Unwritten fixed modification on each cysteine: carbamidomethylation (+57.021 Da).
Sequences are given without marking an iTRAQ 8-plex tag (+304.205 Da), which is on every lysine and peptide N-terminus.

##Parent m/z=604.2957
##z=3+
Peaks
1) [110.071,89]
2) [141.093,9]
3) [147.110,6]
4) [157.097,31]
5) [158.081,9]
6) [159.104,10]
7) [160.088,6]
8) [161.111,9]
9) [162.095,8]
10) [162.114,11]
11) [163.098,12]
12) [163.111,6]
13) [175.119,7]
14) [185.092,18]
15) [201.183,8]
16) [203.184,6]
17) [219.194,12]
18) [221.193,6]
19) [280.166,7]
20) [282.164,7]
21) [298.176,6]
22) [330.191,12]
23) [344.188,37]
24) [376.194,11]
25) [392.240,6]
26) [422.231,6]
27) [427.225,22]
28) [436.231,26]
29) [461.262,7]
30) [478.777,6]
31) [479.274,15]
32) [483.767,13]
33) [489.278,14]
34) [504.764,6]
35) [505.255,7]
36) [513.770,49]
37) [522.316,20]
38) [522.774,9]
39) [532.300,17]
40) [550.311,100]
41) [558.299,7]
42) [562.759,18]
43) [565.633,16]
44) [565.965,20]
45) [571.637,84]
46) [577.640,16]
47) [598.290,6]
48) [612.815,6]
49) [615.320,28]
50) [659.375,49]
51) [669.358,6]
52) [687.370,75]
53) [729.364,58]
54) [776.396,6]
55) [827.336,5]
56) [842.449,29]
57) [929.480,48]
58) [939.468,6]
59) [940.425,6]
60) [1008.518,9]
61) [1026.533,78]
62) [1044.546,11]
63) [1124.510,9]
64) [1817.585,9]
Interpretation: SSAHPSLNGS(ph)LGGSR
Estimated probability: 99%
Also possible: n/a
Precursor mass error: -1.4 ppm; Backbone bonds with an ion: 10 of 14; Observed mass: 1809.865 Da; Order taken from the database: P5-S6, N8-S10, G13-S14
Fragment ions:
  175.119 y1
  160.088 y3^2
  376.194 y4
  489.278 y5
  827.336 y8
  940.425 y9
  1124.510 y11
  562.759 y11^2
  392.240 b1
  479.274 b2
  550.311 b3
  687.370 b4
  344.188 b4^2
  436.231 b6^2
  558.299 y6-H3PO4
  615.320 y7-H3PO4
  729.364 y8-H3PO4
  842.449 y9-H3PO4
  929.480 y10-H3PO4
  1026.533 y11-H3PO4
  513.770 y11-H3PO4^2
  461.262 b2-H2O
  532.300 b3-H2O
  669.358 b4-H2O
  427.225 b6-H2O^2
  483.767 b7-H2O^2
  612.815 b10-H3PO4^2
  522.316 a3
  659.375 a4
  571.637 p-H3PO4^3
  598.290 p-H2O^3
  157.097 internal-PS-CO
  185.092 internal-PS
  280.166 internal-PSL-H2O
  298.176 internal-PSL
  110.071 Imm-H

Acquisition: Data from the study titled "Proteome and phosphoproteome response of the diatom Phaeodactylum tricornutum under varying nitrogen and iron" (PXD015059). Source organism: Phaeodactylum tricornutum. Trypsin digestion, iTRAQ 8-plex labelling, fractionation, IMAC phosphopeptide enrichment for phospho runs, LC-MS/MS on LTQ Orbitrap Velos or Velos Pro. Recorded for this sample: material: cells; fraction: fraction 2. The data come from LTQ Orbitrap Velos.